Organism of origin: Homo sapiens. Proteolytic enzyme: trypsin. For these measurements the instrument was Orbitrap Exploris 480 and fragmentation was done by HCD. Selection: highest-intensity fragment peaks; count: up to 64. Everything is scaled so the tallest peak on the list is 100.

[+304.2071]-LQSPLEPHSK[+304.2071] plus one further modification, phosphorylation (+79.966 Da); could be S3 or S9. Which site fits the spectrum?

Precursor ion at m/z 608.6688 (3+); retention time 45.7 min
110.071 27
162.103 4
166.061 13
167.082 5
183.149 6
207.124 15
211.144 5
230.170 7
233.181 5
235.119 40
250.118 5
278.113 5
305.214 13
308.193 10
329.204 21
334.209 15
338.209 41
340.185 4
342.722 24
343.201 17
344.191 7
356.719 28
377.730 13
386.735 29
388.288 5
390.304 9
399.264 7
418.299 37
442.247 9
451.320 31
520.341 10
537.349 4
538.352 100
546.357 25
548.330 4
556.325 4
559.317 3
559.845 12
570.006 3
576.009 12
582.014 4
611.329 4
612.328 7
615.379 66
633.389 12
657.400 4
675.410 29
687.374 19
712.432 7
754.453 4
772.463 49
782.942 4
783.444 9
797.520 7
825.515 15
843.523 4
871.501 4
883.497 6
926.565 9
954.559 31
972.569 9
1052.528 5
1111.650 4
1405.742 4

The peptide is [+304.2071]-LQS[+79.9663]PLEPHSK[+304.2071], with the modification on S3. S3, not S9, is consistent with y3(2+) at 338.209, y2 at 538.352 and y4 at 772.463.

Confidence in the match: near certain
Peaks accounted for:
m/z 110.071: immonium H
m/z 183.149: int. PL-CO
m/z 207.124: int. PH-CO
m/z 211.144: int. PL
m/z 235.119: int. PH
m/z 305.214: cleaved tag
m/z 329.204: y3-H2O(2+)
m/z 338.209: y3(2+)
m/z 340.185: int. PLE
m/z 377.730: y4-H2O(2+)
m/z 386.735: y4(2+)
m/z 390.304: a1
m/z 418.299: b1
m/z 442.247: y5-H2O(2+)
m/z 451.320: y1
m/z 520.341: y2-H2O
m/z 538.352: y2
m/z 546.357: b2
m/z 556.325: y7(2+)
m/z 576.009: p-H3PO4(3+)
m/z 615.379: b3-H3PO4
m/z 657.400: y3-H2O
m/z 675.410: y3
m/z 712.432: b4-H3PO4
m/z 754.453: y4-H2O
m/z 772.463: y4
m/z 825.515: b5-H3PO4
m/z 883.497: y5-H2O
m/z 954.559: b6-H3PO4
m/z 1052.528: b6
m/z 1111.650: y7